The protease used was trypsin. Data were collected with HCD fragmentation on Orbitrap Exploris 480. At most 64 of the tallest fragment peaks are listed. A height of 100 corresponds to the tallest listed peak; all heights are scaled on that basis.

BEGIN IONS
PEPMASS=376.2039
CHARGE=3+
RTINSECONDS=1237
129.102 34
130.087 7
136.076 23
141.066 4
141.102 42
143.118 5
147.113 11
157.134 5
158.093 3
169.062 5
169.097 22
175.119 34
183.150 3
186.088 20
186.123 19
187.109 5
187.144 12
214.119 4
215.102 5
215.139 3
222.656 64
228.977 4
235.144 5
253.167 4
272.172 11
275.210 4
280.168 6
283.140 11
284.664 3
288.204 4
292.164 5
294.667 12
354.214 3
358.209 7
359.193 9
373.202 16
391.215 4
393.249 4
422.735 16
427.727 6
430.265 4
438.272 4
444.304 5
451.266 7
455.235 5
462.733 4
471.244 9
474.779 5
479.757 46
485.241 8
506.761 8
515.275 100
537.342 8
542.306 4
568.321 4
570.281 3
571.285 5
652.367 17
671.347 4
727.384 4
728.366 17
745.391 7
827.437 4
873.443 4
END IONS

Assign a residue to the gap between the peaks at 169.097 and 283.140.
The distance between the peaks is 114.043, which fits the residue mass of asparagine (N), 114.043.

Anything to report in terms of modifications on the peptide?
None.

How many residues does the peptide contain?
Residues: 10.

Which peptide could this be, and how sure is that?
- PANVGEDLRR (0.99)

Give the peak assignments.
[(141.102, "a(2)"), (158.093, "y(1)-NH3"), (169.097, "b(2)"), (175.119, "y(1)"), (186.088, "AN internal"), (186.123, "NV-CO internal"), (214.119, "NV internal"), (222.656, "y(3)^2"), (280.168, "y(4)^2"), (283.140, "b(3)"), (373.202, "y(6)^2"), (422.735, "y(7)^2"), (444.304, "y(3)"), (471.244, "y(8)-NH3^2"), (479.757, "y(8)^2"), (506.761, "y(9)-NH3^2"), (515.275, "y(9)^2"), (542.306, "y(4)-NH3"), (671.347, "y(5)-NH3"), (727.384, "y(6)-H2O"), (728.366, "y(6)-NH3"), (745.391, "y(6)"), (827.437, "y(7)-NH3")]

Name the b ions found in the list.
b2 and b3.

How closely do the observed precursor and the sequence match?
The m/z calculates to 376.2036, so the error is +0.7 ppm.

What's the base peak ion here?
At m/z 515.275: y(9)^2, corresponding to the last 9 residues (ANVGEDLRR), charge 2+.